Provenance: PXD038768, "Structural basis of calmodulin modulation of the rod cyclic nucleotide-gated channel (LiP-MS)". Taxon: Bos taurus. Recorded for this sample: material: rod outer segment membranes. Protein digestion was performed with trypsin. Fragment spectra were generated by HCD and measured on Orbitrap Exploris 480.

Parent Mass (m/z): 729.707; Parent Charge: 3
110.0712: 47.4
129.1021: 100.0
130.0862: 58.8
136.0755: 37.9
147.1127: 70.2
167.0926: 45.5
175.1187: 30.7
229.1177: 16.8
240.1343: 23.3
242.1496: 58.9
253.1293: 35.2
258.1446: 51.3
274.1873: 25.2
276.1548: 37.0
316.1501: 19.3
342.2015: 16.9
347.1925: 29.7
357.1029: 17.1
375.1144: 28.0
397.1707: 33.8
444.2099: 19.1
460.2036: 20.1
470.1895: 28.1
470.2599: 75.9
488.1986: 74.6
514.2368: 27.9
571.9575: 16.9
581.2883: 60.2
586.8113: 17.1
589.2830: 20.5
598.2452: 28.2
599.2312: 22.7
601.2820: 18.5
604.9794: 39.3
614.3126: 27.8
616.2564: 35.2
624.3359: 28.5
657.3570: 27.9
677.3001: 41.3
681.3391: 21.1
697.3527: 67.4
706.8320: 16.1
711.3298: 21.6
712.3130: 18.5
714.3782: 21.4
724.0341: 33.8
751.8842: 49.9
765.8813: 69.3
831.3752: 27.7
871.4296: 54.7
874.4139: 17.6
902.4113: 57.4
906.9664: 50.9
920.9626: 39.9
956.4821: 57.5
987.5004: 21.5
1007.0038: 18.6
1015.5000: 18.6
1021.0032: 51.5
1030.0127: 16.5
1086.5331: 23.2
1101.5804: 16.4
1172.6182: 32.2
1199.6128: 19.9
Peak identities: 110.07 immonium H | 129.10 y1-18 | 130.09 y1-17 | 136.08 immonium Y | 147.11 y1 | 242.15 GAI internal | 258.14 y2-18 | 276.15 y2 | 347.19 y3 | 514.24 b4 | 586.81 y10^2 | 657.36 y6 | 677.30 b5 | 697.35 b12^2 | 724.03 prec-17^3 | 765.88 b13^2 | 831.38 b7 | 871.43 b15^2 | 874.41 a8 | 902.41 b8 | 920.96 b16^2 | 956.48 b17^2 | 987.50 a9 | 1007.00 y18-18^2 | 1015.50 b9 | 1021.00 b18^2 | 1086.53 b10 | 1101.58 y9 | 1172.62 y10 | 1199.61 b11
Possible sequences: {"RDQNYPGAIAIH[+57.0215]HPNVAEK": 0.85, "RDQNYPGAIAIHH[+57.0215]PNVAEK": 0.05}
The fragments leave the site open.
Mods: carbamidomethylation on H12
Molecular formula: C95H147N31O29
Monoisotopic mass: 2186.0981 Da
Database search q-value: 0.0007
Source protein: Protease 1 (P15636)
Location: 342-360
Protein's organism: Achromobacter lyticus
Neutral mass: 2186.099 Da
Stretches of unproven order: R1-N4, P6-G7, P14-N15